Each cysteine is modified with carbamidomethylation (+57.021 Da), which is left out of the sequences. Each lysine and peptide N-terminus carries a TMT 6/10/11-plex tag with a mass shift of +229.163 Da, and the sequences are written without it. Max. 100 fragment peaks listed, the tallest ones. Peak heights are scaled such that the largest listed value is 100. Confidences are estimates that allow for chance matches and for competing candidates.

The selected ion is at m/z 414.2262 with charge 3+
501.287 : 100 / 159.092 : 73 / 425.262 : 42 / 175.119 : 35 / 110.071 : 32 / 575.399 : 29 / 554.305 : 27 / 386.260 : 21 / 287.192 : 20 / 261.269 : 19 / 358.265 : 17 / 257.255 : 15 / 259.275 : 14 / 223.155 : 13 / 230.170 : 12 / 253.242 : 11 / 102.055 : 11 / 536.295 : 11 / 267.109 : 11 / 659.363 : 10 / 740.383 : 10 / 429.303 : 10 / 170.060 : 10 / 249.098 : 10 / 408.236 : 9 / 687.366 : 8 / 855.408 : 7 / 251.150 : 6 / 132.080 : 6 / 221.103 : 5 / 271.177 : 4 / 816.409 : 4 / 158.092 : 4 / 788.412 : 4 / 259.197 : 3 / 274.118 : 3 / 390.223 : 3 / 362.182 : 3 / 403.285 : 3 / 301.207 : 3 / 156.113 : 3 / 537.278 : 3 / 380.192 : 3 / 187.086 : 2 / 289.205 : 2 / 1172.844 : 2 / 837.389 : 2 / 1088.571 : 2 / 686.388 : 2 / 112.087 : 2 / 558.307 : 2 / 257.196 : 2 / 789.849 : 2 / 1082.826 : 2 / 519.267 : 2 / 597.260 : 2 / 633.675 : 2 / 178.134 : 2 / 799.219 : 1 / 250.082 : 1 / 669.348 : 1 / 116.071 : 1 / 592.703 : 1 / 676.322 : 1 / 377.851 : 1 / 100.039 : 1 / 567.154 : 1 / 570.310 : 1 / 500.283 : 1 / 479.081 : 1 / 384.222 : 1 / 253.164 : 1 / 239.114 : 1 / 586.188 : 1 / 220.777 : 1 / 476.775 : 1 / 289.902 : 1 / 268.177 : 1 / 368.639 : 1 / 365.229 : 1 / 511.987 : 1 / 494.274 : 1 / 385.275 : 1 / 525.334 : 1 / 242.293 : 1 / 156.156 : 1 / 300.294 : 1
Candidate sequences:
1. GVDWEHIR, 99%
Mods: only the fixed ones
Calculated monoisotopic mass: 1239.6563 Da
Bonds covered: 6 of 7
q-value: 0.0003
Neutral mass: 1239.657 Da
Residues the ladder does not order: H6-I7
Peaks accounted for:
501.287 b3
159.092 Imm-W
425.262 y3
175.119 y1
110.071 Imm-H
554.305 y4
386.260 b2
287.192 b1
358.265 a2
223.155 HI-CO internal
230.170 intact tag
102.055 Imm-E
536.295 y4-H2O
267.109 EH internal
740.383 y5
249.098 EH-H2O internal
408.236 y3-NH3
687.366 b4
855.408 y6
251.150 HI internal
271.177 y2-NH3
816.409 b5
158.092 y1-NH3
788.412 a5
259.197 a1
362.182 y5-NH3²⁺
537.278 y4-NH3
380.192 EHI internal
112.087 Imm-R-NH3
239.114 EH-CO internal

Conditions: Organism of origin: Mytilus galloprovincialis. The sample: run type: fraction series; material: gills; mixed conditions: control, solvent control (acetone) and TDCPP 10 µg/L at 7 and 28 days; extract: high pH reversed-phase peptide fraction; fraction: fraction 4. Peptides were generated by digestion with trypsin. Instrument | LTQ Orbitrap Elite.